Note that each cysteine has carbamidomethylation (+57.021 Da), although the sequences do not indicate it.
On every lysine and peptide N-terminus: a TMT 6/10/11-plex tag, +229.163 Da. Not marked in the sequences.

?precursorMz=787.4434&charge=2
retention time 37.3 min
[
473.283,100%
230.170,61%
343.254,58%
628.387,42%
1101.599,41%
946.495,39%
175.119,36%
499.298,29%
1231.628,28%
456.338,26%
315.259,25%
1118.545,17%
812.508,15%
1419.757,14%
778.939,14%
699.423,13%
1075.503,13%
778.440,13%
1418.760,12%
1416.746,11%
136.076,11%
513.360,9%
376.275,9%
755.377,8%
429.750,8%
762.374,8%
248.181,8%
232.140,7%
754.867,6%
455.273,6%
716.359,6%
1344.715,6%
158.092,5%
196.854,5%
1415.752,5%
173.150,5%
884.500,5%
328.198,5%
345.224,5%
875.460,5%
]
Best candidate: ILGDAISSDQGIR
Match probability: 99%
Also possible: n/a
Calculated monoisotopic mass: 1572.8674 Da
Bonds covered: 9 of 12
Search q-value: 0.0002
Protein match: HU family DNA-binding protein (DQK91_13840, A0A6P1ZEN4)
Neutral mass: 1572.872 Da
Marked peaks: 158.092 [y1-17], 175.119 [y1], 230.170 [cleaved tag], 315.259 [a1], 328.198 [y3-17], 343.254 [b1], 345.224 [y3], 455.273 [y4-18], 456.338 [b2], 473.283 [y4], 513.360 [b3], 628.387 [b4], 699.423 [b5], 762.374 [y7], 778.440 [prec-18^2], 778.939 [prec-18^2 13C], 812.508 [b6], 875.460 [y8], 946.495 [y9], 1101.599 [b9], 1118.545 [y11], 1231.628 [y12]

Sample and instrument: The sample derives from Oceanidesulfovibrio marinus. Recorded for this sample: run type: fraction series; strain: CS1; material: cells. Cleaved with trypsin. Data were collected with HCD fragmentation on Q Exactive Plus.